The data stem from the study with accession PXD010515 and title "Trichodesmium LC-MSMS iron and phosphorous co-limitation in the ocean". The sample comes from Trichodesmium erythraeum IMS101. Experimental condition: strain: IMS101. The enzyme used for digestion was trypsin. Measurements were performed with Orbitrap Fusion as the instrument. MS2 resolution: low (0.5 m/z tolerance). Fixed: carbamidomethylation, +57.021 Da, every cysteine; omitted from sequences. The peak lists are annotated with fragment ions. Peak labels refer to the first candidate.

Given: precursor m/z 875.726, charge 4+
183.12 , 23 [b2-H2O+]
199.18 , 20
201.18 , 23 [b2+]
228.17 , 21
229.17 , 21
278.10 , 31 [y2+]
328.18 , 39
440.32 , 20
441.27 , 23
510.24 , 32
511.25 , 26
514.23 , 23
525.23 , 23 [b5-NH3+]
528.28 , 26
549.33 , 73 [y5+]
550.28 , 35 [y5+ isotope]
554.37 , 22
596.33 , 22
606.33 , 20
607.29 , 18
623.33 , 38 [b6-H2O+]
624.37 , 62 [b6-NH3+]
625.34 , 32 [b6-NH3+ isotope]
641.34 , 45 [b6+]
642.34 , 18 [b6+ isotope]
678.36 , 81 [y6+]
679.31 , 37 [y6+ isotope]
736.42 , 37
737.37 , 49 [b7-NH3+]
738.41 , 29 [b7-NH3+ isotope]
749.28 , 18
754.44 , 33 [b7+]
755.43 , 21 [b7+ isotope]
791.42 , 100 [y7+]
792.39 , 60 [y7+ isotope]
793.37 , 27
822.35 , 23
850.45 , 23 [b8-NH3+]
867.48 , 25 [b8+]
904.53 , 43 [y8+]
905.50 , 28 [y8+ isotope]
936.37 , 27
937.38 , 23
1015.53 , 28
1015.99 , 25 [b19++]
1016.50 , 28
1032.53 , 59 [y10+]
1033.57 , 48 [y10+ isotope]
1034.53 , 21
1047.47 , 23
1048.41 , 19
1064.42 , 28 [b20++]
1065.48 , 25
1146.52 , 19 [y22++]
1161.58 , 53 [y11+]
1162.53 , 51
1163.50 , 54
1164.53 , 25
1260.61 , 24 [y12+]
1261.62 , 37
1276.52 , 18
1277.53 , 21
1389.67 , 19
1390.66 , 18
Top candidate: ISINNVLLVQNDGDVHIGQPLVEGALIEGTIMK
Probability correct: 90%
Mods: none
Theoretical neutral mass: 3498.8756 Da
Matched intensity: 58%
Cleavages seen: 15 of 32
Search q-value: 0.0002
Organism: Trichodesmium erythraeum
Precursor neutral mass: 3498.875 Da
Residues the ladder does not order: I1-S2, I3-V6, V9-N11, D12-Q19, G24-A25, G29-I31, M32-K33